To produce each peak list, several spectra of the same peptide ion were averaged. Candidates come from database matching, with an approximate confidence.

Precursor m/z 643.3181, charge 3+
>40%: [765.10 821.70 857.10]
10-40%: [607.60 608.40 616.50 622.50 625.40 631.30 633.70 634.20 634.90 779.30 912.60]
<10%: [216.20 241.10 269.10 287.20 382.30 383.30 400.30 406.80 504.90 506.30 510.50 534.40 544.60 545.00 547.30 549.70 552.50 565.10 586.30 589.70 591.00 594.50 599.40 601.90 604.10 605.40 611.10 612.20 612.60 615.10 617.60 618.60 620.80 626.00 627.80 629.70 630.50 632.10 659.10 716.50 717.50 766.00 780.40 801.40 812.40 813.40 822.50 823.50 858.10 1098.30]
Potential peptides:
1. NTALPDEVFEPGEERPK	0.99
PTMs: none | Matched intensity: 46% | Protein's organism: Schizosaccharomyces pombe | Stretches of unproven order: N1-T2, L4-D6, E7-V8, F9-E10, G12-K17
Fragment annotation: 812.40 y7, 545.00 y9++, 821.70 y14++, 857.10 y15++, 216.20 b2, 287.20 b3, 612.20 b6, 607.60 b11++, 269.10 b3-H2O, 765.10 y13++ or b14++, 813.40 y7 isotope

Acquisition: Sample source (organism): Schizosaccharomyces pombe. Fragmentation was carried out by CID. The fragment scans are low resolution (about ±0.5 m/z).